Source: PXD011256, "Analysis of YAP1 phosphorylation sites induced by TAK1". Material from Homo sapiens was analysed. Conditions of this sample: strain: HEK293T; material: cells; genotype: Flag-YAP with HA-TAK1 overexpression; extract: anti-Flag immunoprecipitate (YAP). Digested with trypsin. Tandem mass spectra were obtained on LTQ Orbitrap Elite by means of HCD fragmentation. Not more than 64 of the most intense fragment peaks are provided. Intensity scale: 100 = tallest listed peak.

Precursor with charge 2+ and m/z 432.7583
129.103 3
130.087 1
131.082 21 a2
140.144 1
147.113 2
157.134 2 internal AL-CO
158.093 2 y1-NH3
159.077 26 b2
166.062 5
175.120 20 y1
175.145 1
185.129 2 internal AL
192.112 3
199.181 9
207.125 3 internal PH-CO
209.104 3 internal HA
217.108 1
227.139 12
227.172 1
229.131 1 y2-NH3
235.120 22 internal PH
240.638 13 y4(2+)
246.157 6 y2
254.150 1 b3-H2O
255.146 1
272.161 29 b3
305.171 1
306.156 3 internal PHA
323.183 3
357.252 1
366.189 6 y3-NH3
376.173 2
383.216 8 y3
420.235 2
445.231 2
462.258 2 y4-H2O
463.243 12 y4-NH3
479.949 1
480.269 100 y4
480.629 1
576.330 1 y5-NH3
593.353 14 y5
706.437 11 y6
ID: SALIPHAR [0.99]
Mods: none
Chemical formula: C38H65N13O10
Backbone bonds with an ion: 6 of 7
Protein's organism: Homo sapiens
Measured neutral mass: 863.502 Da
Residues whose order the peaks leave open: S1-A2